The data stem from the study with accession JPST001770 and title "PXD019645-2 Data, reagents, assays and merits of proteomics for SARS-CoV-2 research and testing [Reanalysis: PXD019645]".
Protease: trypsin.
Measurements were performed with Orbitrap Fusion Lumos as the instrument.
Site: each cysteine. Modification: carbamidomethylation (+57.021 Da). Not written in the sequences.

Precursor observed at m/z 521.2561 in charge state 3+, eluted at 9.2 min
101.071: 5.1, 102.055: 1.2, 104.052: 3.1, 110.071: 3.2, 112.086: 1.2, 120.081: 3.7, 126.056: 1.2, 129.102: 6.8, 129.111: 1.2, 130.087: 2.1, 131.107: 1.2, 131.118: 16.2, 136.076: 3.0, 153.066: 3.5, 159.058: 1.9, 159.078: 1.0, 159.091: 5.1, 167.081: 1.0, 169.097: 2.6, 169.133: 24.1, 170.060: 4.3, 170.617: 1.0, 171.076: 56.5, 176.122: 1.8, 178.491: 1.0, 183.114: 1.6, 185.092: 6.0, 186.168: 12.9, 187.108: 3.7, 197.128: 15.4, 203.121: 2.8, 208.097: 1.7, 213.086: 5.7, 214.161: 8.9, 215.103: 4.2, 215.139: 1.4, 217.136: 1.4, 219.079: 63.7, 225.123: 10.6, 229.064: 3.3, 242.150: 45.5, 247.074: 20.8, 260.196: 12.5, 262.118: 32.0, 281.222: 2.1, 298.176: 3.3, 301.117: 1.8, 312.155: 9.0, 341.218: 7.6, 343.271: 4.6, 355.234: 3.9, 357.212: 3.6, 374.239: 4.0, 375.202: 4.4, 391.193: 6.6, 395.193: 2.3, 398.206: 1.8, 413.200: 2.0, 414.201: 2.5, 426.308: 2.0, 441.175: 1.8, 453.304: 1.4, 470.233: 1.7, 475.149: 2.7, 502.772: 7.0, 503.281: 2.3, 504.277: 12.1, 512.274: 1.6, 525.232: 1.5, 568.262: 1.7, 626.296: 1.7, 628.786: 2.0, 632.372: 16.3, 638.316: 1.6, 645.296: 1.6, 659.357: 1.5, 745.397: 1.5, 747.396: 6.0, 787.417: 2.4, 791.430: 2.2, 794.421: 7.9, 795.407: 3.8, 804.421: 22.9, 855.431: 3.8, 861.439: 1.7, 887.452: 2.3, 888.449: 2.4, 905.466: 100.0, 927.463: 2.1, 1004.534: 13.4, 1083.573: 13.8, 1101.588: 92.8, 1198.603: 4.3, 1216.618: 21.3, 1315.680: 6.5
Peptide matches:
#1 DMVDPVTGDKLTDR (prob. 99%)
Elemental formula: C64H108N18O25S
Mass error: +0.7 ppm
Backbone bonds with an ion: 10 of 13
Annotated peaks: 104.05 is imm. M | 112.09 is imm. R-NH3 | 159.08 is int(TG) | 169.13 is int(PV-CO) | 185.09 is int(DP-CO) | 187.11 is int(VD-CO) | 197.13 is int(PV) | 213.09 is int(DP) | 215.10 is int(VD) | 215.14 is int(LT) | 219.08 is a2 | 229.06 is b2-H2O | 247.07 is b2 | 298.18 is int(PVT) | 312.16 is int(VDP) | 357.21 is int(DKL) | 391.19 is y3 | 413.20 is int(DPVT) | 502.77 is y9++ | 504.28 is y4 | 632.37 is y5 | 747.40 is y6 | 804.42 is y7 | 887.45 is y8-H2O | 888.45 is y8-NH3 | 905.47 is y8 | 1004.53 is y9 | 1083.57 is y10-H2O | 1101.59 is y10 | 1198.60 is y11-H2O | 1216.62 is y11 | 1315.68 is y12